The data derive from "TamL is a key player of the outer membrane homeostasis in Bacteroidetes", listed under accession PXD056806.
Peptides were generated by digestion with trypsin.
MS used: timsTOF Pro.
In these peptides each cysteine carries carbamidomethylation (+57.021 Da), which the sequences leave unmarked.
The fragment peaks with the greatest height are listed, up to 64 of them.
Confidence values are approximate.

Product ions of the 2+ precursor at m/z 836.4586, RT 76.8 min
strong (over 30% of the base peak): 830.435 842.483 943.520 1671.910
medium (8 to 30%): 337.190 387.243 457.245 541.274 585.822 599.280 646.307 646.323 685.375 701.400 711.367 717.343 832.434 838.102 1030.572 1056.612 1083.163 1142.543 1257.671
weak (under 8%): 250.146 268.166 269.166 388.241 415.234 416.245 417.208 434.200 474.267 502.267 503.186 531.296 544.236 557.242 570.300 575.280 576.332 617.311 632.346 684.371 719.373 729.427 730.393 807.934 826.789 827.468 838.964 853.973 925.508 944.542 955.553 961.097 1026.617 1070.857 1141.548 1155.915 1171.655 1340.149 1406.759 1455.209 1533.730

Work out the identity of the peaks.
531.296 y4 | 646.323 y5 | 717.343 y6 | 830.435 y7 | 943.520 y8 | 1056.612 y9 | 585.822 y10++ | 1257.671 y11 | 807.934 y14++ | 268.166 b3 | 415.234 b4 | 502.267 b5 | 842.483 b8 | 955.553 b9 | 1026.617 b10 | 925.508 y8-H2O | 599.280 b6-NH3 | 827.468 parent-H2O++ | 1671.910 parent

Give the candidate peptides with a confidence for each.
GPIFSNIILADEINR - 99%

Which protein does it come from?
MoxR-like ATPase (SAMN05444388_11336, A0A1M5U7V8), residues 101 to 115.

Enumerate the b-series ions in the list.
b3, b4, b5, b8, b9 and b10.